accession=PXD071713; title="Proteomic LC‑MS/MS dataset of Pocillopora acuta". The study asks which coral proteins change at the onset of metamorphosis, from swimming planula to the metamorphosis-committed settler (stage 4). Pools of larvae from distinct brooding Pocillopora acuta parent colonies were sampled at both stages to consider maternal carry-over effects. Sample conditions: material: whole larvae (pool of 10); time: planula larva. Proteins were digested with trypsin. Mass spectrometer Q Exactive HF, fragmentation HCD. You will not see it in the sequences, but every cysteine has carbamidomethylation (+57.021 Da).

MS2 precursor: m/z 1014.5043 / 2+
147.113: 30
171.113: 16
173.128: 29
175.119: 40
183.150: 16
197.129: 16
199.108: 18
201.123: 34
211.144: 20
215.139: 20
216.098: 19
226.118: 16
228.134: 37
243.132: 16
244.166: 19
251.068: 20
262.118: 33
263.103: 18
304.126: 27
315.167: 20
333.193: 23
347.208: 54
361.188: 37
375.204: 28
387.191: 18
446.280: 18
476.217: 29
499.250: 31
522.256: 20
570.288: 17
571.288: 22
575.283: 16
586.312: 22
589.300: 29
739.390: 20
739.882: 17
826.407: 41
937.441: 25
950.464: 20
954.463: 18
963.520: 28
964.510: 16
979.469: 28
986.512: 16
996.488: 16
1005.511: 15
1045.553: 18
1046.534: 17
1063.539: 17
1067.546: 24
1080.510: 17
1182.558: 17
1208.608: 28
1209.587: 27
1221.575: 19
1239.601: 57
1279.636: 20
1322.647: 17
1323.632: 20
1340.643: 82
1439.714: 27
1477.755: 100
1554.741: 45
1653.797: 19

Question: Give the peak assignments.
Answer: 171.11 -> b2+, 228.13 -> b3+, 243.13 -> y2-H2O+, 262.12 -> int(GGF), 347.21 -> a4+, 361.19 -> int(GGFV), 375.20 -> b4+, 387.19 -> int(TGDL), 499.25 -> y4+, 570.29 -> y5+, 571.29 -> b6-H2O+, 589.30 -> b6+, 826.41 -> y8+, 937.44 -> y9-NH3+, 954.46 -> y9+, 1005.51 -> parent-H2O++, 1067.55 -> y10+, 1221.58 -> y12-H2O+, 1239.60 -> y12+, 1322.65 -> y13-H2O+, 1323.63 -> y13-NH3+, 1340.64 -> y13+, 1439.71 -> y14+, 1554.74 -> y15+, 1653.80 -> y16+

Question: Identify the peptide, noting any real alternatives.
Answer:
* IGGFVDVTGDLQGAQAHTEL: 0.99

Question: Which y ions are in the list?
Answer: y4, y5, y8, y9, y10, y12, y13, y14, y15 and y16.

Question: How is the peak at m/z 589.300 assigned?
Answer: That's b6+ at m/z 589.300, in other words the first 6 residues (IGGFVD), charge 1+.

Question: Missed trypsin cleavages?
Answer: None present.

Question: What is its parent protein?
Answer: Choloylglycine hydrolase/NAAA C-terminal domain-containing protein (PMEA_00025239, A0AAU9XLN9, Pocillopora meandrina), residues 351 to 370; it is shared, with other genes numbering 1.